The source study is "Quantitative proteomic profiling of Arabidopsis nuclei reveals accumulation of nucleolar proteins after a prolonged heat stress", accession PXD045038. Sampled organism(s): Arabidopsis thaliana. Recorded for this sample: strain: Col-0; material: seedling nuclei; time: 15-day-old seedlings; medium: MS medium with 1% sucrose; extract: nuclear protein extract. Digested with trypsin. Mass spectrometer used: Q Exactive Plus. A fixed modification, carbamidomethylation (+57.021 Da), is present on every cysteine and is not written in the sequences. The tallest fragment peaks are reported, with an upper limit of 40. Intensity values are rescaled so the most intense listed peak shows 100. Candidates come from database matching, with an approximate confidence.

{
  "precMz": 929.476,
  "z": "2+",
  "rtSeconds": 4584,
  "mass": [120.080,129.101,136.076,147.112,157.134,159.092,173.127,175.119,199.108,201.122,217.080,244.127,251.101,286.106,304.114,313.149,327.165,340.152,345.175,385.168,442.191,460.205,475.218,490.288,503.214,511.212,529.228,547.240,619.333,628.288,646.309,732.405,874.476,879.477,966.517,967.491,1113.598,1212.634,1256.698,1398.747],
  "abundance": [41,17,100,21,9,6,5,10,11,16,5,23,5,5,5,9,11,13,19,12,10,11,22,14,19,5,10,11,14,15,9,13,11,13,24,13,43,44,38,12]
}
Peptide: SGVTDSVVFSFLETLEK (very high)
Modifications: none | Formula: C84H132N18O29 | Calculated monoisotopic mass: 1856.9408 Da | Matched intensity: 59% | Bonds covered: 12 of 16 | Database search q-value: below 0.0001 | Observed mass: 1856.937 Da | Order not shown by the fragments: S1-V3, T14-E16
Assignments:
- y10, 1212.634
- y9, 1113.598
- imm F, 120.080
- y8, 966.517
- b3, 244.127
- y1, 147.112
- b4, 345.175
- y1-H2O, 129.101
- internal VT, 201.122
- b7-H2O, 628.288
- y5, 619.333
- y4, 490.288
- y7, 879.477
- y6, 732.405
- y12, 1398.747
- b4-H2O, 327.165
- b5, 460.205
- b6, 547.240
- b5-H2O, 442.191
- b6-H2O, 529.228
- b7, 646.309
- internal TD, 217.080
- internal TDS, 304.114
- internal TDS-H2O, 286.106
- internal VT-CO, 173.127